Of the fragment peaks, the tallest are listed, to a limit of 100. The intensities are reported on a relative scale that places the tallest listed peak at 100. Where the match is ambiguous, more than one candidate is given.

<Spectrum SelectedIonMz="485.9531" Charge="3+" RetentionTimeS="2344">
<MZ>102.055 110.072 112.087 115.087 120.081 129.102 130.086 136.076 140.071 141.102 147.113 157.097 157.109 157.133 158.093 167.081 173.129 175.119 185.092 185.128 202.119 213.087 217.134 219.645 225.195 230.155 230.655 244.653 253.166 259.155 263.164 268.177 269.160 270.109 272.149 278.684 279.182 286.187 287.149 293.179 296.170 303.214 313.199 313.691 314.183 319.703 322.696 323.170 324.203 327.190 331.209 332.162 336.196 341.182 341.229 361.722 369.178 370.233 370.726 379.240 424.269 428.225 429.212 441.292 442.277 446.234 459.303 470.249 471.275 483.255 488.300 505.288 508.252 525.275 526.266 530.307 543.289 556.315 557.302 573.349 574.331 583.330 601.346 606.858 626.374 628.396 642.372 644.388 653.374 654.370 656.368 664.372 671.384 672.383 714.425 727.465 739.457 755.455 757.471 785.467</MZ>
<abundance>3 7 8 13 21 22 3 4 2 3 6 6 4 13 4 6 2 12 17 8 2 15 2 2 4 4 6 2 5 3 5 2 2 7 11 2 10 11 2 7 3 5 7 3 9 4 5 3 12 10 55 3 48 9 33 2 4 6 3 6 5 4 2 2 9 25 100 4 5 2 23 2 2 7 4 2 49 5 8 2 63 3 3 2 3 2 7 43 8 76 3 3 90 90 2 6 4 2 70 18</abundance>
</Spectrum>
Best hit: ALRFPSLPDGVRK, 99%
Elemental formula: C66H110N20O17; Calculated monoisotopic mass: 1454.8358 Da; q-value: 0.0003; From protein: Collagen type XI alpha 2 chain (Col11a2, A0ABK0M6S3); Residues: 174-186; Precursor neutral mass: 1454.837 Da; Stretches of unproven order: A1-L2, G10-V11
Explained peaks: {"y1": 147.113, "y2": 303.214, "y4": 459.303, "y4(2+)": 230.155, "y5": 574.331, "y6": 671.384, "y6(2+)": 336.196, "b2": 185.128, "b3": 341.229, "b4": 488.300, "b4(2+)": 244.653, "b5(2+)": 293.179, "b6": 672.383, "b7": 785.467, "y1-18": 129.102, "y1-17": 130.086, "y2-17": 286.187, "y4-18": 441.292, "y4-17": 442.277, "y5-18": 556.315, "y5-17": 557.302, "y6-18": 653.374, "y6-18(2+)": 327.190, "b3-17": 324.203, "b4-17": 471.275, "b6-18": 654.370, "a2": 157.133, "a6": 644.388, "a7": 757.471, "internal-GV": 157.097, "internal-PS-18": 167.081, "internal-PS": 185.092, "internal-PD": 213.087, "internal-PDG": 270.109, "internal-GVR": 313.199, "internal-FPS": 332.162, "internal-PDGV": 369.178, "internal-DGVR": 428.225, "internal-PDGVR": 525.275, "imm R-17": 112.087, "imm F": 120.081}

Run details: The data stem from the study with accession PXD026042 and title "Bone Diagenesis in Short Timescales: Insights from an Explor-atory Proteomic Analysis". The sample derives from Rattus rattus. Recorded for this sample: material: limb bone; extract: acid-insoluble guanidine hydrochloride extract. The sample was digested using trypsin. The experiment used Q Exactive HF as its mass spectrometer.